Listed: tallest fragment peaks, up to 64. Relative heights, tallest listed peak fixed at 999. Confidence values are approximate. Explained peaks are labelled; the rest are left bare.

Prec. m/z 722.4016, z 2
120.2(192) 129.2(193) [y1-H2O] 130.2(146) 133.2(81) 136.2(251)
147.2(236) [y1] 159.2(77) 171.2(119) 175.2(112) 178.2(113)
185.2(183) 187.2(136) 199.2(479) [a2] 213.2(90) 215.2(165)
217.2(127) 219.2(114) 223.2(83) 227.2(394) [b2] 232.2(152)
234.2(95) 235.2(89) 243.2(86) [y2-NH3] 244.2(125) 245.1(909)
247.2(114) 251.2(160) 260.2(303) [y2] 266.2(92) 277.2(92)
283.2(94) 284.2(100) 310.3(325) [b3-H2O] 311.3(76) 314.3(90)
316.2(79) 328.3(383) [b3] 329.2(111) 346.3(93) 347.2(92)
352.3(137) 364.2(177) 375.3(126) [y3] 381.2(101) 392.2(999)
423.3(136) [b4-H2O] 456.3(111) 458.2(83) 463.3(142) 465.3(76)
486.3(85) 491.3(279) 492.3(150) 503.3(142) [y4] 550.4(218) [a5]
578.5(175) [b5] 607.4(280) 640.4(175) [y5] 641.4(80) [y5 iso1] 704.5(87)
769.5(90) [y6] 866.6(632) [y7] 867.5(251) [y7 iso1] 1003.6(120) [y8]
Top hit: LLTLHPEHQDLK
Confidence: 0.99
PTMs: none
Chemical formula: C65H106N18O19
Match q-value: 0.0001
Source protein: Calnexin isoform X1 (552528, A0A7M7GL57)
Protein positions: 147-158
Protein's organism: Apis mellifera
Precursor neutral mass: 1442.789 Da
Order not shown by the fragments: none

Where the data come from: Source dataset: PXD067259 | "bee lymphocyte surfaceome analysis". The specimen is from Apis mellifera. The sample: material: hemocytes; extract: cell-surface tryptic shaving peptides. The sample was digested using trypsin. Setup: Orbitrap Exploris 240, HCD. Fragment tolerance: 0.5 m/z.